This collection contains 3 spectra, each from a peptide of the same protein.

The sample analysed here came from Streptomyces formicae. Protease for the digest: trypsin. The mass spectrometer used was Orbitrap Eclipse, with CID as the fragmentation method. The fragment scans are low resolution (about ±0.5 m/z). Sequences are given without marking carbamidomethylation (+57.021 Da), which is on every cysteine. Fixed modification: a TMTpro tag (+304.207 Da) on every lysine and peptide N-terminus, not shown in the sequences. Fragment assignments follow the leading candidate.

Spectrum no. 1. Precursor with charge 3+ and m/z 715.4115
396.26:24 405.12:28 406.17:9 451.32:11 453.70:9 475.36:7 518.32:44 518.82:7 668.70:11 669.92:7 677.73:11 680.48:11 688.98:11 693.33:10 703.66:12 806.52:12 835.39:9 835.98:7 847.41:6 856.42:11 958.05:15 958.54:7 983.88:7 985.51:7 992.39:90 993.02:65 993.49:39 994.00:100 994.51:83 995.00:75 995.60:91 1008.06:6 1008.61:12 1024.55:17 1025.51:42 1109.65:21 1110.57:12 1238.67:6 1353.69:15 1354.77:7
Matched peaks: 451.32 y1 +K; 396.26 y4 2+ +ALR; 453.70 y5 2+ +D; 518.32 y6 2+ +E; 835.39 y12 2+; 475.36 b2 +GL; 693.33 b4 +FA; 806.52 b5 +L; 994.51 b7 +ST; 1109.65 b8 +D; 1238.67 b9 +E; 1353.69 b10 +D; 677.73 b10 2+; 847.41 b13 2+ +ALR; 1110.57 b8 13C; 1354.77 b10 13C
Interpretation: GLFALSTDEDALRK
Match confidence: secure, 99%

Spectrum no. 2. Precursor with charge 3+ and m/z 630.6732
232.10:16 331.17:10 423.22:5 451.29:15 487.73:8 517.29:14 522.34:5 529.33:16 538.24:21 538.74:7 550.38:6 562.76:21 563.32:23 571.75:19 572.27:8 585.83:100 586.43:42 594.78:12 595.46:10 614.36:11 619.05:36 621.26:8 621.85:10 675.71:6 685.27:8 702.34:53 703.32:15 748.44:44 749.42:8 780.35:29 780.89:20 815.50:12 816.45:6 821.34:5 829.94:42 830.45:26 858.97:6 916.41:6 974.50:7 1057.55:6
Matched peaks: 232.10 y2 +GR; 331.17 y3 +V; 517.29 y4 +W; 702.34 y6 +AN; 815.50 y7 +I; 916.41 y8 +T; 571.75 y10 2+ +PE; 748.44 b4; 423.22 b5 2+ +P; 974.50 b6 +E; 487.73 b6 2+; 538.24 b7 2+ +T; 594.78 b8 2+ +I; 780.35 b11 2+ +ANW; 829.94 b12 2+ +V; 614.36 y5-NH3; 685.27 y6-NH3; 562.76 y10-H2O 2+; 1057.55 b7-H2O; 529.33 b7-H2O 2+; 585.83 b8-H2O 2+; 703.32 y6 13C; 749.42 b4 13C; 816.45 y7 13C
Interpretation: TLNDPETIANWVGR
Match confidence: secure, 99%

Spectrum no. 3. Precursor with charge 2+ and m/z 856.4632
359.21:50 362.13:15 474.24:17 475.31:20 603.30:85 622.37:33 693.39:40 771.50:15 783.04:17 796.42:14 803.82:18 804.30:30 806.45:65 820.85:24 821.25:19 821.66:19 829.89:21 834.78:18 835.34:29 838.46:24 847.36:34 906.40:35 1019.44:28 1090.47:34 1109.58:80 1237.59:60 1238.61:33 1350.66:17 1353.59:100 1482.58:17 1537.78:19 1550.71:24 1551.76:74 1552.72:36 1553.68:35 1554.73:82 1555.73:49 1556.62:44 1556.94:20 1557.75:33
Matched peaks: 359.21 y3 +ALR; 474.24 y4 +D; 603.30 y5 +E; 906.40 y8 +STD; 1019.44 y9 +L; 1090.47 y10 +A; 1237.59 y11 +F; 1350.66 y12 +L; 362.13 b1 +G; 475.31 b2 +L; 622.37 b3 +F; 693.39 b4 +A; 806.45 b5 +L; 1109.58 b8 +STD; 1353.59 b10 +ED; 1537.78 b12 +AL; 847.36 parent-H2O 2+
Interpretation: GLFALSTDEDALR
Match confidence: secure, 99%

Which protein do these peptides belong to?
Tyrosine--tRNA ligase (tyrS, A0A291Q4S8).

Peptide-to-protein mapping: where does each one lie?
GLFALSTDEDALR (12-24), GLFALSTDEDALRK (12-25), TLNDPETIANWVGR (87-100).

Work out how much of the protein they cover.
Together they cover 28 out of 422 residues (7%).